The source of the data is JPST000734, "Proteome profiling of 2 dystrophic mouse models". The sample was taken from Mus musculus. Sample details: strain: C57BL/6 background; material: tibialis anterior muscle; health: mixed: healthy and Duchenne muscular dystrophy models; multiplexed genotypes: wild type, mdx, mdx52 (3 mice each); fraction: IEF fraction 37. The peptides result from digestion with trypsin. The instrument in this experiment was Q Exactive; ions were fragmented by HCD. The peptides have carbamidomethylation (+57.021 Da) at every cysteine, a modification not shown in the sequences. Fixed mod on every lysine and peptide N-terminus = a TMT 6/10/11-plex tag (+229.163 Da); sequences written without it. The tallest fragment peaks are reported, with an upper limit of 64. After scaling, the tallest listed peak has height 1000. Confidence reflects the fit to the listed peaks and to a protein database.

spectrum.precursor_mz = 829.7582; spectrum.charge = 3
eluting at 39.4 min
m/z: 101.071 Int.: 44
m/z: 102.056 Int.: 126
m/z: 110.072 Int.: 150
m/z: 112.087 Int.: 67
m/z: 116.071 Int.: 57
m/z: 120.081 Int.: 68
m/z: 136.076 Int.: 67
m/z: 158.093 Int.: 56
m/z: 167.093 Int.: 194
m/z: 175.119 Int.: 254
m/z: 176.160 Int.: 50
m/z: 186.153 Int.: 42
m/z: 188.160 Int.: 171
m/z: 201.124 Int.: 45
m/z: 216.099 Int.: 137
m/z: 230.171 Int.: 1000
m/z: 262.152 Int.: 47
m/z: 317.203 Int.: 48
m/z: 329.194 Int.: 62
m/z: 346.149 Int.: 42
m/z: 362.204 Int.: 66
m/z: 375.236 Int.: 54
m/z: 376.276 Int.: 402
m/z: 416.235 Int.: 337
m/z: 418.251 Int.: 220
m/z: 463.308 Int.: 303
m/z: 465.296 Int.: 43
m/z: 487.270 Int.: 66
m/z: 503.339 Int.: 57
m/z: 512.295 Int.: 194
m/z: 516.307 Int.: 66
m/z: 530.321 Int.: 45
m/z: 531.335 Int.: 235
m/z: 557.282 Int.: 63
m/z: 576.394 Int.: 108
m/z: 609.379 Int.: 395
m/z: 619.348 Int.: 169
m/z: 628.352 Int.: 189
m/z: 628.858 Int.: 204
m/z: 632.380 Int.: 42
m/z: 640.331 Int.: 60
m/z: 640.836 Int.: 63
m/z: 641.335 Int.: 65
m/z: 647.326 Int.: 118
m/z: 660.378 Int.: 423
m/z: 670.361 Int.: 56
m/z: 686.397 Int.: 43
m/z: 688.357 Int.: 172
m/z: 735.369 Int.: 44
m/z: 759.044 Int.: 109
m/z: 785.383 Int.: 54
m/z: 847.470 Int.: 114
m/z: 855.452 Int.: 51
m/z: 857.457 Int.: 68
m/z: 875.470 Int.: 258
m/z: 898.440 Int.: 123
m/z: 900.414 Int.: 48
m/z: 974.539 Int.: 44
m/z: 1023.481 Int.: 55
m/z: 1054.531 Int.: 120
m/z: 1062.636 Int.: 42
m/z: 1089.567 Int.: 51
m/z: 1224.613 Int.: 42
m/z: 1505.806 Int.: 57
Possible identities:
#1 STLESQVDGSSLGVQEEHLSR (high)
Mods: only the fixed ones
Elemental formula: C100[13C]4H172N29[15N]O40
Theoretical neutral mass: 2486.2452 Da
Precursor error: +3.1 ppm
Share of listed intensity explained: 47%
Backbone bonds with an ion: 14 of 20
From protein: Centrosome-associated protein 350 (Cep350, E9Q309)
Measured neutral mass: 2486.253 Da
Order taken from the database: S5-Q6, G9-L12, G13-V14, Q15-E16
Assigned peaks:
101.07 imm(Q)
102.06 imm(E)
110.07 imm(H)
112.09 imm(R-NH3)
158.09 y_1-NH3
175.12 y_1
230.17 intact tag
262.15 y_2
317.20 b_1
375.24 y_3
418.25 b_2
503.34 a_3
512.30 y_4
531.34 b_3
632.38 a_4
641.34 y_5
660.38 b_4
847.47 a_6
857.46 b_6-H2O
875.47 b_6
898.44 y_7
974.54 b_7
1054.53 y_9
1089.57 b_8